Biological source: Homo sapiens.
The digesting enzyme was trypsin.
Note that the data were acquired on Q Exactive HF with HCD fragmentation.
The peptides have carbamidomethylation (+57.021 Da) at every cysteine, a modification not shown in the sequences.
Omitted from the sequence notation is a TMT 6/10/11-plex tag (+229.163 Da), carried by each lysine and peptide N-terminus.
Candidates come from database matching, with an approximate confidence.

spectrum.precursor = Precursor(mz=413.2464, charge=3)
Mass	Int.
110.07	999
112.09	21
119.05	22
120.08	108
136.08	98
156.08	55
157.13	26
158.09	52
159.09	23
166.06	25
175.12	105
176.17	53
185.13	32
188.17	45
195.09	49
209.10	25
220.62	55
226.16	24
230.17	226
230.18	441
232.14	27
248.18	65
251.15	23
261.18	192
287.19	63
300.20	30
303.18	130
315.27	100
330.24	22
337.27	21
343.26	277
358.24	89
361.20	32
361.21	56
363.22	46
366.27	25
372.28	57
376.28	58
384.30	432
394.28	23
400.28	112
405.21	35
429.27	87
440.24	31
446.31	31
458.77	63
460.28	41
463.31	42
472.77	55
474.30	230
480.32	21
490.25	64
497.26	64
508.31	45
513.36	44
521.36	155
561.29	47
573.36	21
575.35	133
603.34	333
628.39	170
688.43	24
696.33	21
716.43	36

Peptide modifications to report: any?
Nope.

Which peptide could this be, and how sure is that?
GLLDLGHAGR
Estimated confidence: 0.99

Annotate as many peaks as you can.
110.07	Imm-H
230.17	tag ion
628.39	b4
303.18	y3
400.28	b2
175.12	y1
497.26	y5
287.19	b1
372.28	a2
220.62	y4++
158.09	y1-NH3
513.36	b3
440.24	y4
232.14	y2
112.09	Imm-R-NH3